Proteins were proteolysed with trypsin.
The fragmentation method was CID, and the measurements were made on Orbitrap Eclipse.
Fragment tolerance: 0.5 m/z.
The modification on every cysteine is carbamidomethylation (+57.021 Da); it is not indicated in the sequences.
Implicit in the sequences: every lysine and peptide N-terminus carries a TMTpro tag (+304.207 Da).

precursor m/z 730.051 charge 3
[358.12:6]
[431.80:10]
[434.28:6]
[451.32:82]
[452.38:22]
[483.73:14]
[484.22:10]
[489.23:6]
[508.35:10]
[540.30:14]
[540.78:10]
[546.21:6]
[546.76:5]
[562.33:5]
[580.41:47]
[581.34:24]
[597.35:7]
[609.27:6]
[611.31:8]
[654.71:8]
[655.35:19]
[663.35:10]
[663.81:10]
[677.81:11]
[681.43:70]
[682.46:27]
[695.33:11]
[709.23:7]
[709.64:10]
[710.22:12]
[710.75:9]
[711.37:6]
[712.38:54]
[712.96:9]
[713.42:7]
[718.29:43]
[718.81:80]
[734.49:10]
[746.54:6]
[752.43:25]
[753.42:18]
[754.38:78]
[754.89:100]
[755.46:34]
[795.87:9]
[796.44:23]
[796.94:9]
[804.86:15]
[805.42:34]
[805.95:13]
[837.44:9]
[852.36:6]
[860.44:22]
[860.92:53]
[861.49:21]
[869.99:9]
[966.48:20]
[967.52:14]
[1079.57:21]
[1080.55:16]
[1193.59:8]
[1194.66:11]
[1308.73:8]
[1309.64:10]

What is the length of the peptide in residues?
Residue count: 13.

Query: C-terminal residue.
Lysine, symbol K.

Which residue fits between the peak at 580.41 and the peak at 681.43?
The match is threonine (T): gap 101.02, residue mass 101.05.

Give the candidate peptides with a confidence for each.
* EFQQELNDQATEK - 99%

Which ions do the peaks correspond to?
ion	m/z
y_1	451.32
b_9^2	718.81
b_10^2	754.38
y_3	681.43
y_2	580.41
y_3+i	682.46
y_4	752.43
b_12-18^2	860.44
y_1+i	452.38
b_6	1079.57
b_5	966.48
b_6+i	1080.55
b_11^2 or y_11^2	804.86
b_6^2	540.30
b_5+i	967.52
y_4-18	734.49
b_4	837.44
b_8^2	654.71
b_7	1193.59
b_8	1308.73
b_7^2	597.35
b_1	434.28
y_7-18^2	546.21
y_6-18^2	489.23
y_2-18	562.33

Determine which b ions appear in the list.
b1, b4, b5, b6, b7, b8, b9 and b10.